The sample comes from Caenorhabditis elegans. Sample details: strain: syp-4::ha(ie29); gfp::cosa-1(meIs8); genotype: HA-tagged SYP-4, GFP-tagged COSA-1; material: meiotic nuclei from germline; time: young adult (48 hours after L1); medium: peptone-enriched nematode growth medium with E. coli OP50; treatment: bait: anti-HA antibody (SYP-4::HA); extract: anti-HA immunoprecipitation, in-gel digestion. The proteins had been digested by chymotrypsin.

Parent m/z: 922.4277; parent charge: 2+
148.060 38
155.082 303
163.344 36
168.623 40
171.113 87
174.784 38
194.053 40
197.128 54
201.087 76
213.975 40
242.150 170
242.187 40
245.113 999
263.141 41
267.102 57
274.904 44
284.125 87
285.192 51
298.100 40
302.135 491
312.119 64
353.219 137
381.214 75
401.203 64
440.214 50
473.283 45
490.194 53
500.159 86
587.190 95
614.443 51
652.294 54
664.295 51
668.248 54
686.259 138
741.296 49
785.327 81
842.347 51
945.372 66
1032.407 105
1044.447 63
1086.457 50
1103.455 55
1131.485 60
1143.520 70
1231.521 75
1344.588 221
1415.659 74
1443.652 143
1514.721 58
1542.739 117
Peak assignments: 148.060: y1, 245.113: y2, 302.135: y3, 401.203: y4, 1086.457: y10, 171.113: b2, 242.150: b3, 1344.588: b14, 1443.652: b15, 284.125: y3-H2O, 1415.659: a15, 155.082: internal GP, 298.100: internal HC(+57.02), 353.219: internal VVGP, 500.159: internal HC(+57.02)SD
Plausible peptides:
#1 LGAASGTTVSHC(+57.02)SDVVGPE [90%]
Mods: carbamidomethylation on C12
Chemical formula: C75H122N22O30S
Calculated mass: 1842.8418 Da
Precursor mass error: -0.5 ppm
Matched intensity: 58%
Backbone bonds with an ion: 8 of 18
From protein: rRNA 2'-O-methyltransferase fibrillarin (fib-1, Q22053)